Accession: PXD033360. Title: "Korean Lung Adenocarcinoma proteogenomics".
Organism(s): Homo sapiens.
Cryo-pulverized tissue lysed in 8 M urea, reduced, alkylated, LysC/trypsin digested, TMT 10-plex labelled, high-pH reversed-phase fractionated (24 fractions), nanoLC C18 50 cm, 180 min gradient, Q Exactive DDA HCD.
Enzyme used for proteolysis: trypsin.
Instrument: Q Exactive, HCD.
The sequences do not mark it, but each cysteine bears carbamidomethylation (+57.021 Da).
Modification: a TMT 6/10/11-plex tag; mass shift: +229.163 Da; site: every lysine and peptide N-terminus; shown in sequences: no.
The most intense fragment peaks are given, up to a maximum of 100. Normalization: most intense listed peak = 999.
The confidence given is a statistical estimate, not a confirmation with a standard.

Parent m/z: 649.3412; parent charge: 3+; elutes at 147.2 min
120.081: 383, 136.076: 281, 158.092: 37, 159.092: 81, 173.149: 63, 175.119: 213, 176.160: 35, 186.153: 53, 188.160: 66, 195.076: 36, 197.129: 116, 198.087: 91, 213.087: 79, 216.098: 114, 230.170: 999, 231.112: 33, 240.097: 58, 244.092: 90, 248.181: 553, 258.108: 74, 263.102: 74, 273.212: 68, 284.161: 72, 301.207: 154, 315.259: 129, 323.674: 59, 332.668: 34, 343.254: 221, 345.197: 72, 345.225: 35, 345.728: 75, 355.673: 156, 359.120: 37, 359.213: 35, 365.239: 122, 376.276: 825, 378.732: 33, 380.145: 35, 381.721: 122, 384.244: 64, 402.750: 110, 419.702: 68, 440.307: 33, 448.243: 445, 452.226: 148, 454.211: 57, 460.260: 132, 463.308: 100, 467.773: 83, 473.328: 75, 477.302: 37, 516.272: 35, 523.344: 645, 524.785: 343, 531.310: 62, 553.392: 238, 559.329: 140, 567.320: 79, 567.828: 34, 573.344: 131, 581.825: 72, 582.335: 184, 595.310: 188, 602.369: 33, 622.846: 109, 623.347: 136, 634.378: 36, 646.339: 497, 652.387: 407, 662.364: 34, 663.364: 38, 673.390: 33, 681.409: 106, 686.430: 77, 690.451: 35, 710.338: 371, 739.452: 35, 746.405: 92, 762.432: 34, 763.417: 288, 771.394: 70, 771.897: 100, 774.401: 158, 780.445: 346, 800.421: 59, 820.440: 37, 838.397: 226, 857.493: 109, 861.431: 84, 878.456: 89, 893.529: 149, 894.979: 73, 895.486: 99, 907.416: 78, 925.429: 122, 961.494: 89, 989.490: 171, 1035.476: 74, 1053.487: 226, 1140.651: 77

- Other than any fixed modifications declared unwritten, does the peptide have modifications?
  Yes. Modification list: oxidation on M2.

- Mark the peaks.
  {"y1": 376.28, "y2": 523.34, "y3": 652.39, "y4": 780.45, "y5": 893.53, "b1": 301.21, "b2": 448.24, "b3": 595.31, "b4": 710.34, "b5": 838.40, "b6": 925.43, "b7": 1053.49, "y3-H2O": 634.38, "y4-H2O": 762.43, "y4-NH3": 763.42, "y4-H2O++": 381.72, "b2-CH4SO": 384.24, "b3-CH4SO": 531.31, "b4-CH4SO": 646.34, "b5-CH4SO": 774.40, "b6-CH4SO": 861.43, "b6-H2O": 907.42, "b7-CH4SO": 989.49, "b7-H2O": 1035.48, "a1": 273.21, "a3": 567.32, "immonium F": 120.08, "cleaved tag": 230.17}

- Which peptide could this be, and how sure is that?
  AM(ox)FDQSQIQEFK
Estimated confidence: 99%

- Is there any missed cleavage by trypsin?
  No site was missed.

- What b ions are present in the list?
  b1, b2, b3, b4, b5, b6 and b7.